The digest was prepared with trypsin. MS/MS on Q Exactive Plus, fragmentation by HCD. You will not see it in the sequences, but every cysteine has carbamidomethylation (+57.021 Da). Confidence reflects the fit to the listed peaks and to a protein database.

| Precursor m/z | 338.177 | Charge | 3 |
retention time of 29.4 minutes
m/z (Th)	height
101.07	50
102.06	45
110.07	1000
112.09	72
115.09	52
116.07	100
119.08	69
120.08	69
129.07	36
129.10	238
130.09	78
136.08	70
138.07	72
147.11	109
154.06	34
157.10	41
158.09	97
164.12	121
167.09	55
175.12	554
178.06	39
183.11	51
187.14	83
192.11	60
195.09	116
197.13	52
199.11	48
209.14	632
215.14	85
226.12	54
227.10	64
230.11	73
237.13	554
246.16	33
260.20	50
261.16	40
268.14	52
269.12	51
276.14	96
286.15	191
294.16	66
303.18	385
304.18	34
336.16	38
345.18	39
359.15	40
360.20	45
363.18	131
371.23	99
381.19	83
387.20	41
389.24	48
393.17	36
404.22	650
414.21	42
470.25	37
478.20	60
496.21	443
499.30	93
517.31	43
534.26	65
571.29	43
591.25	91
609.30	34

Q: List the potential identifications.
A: HVGSDLTQR
Chance of being right: 99%

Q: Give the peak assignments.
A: 101.07 [immonium Q]; 110.07 [immonium H]; 112.09 [immonium R-NH3]; 129.10 [internal-VG-CO]; 157.10 [internal-VG]; 158.09 [y1-NH3]; 175.12 [y1]; 187.14 [internal-LT-CO]; 197.13 [internal-LT-H2O]; 209.14 [a2]; 215.14 [internal-LT]; 230.11 [internal-TQ]; 237.13 [b2]; 276.14 [b3-H2O]; 286.15 [y2-NH3]; 294.16 [b3]; 303.18 [y2]; 359.15 [internal-VGSD]; 363.18 [b4-H2O]; 381.19 [b4]; 387.20 [y3-NH3]; 404.22 [y3]; 478.20 [b5-H2O]; 496.21 [b5]; 499.30 [y4-H2O]; 517.31 [y4]; 609.30 [b6]

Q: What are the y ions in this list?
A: y1, y2, y3 and y4.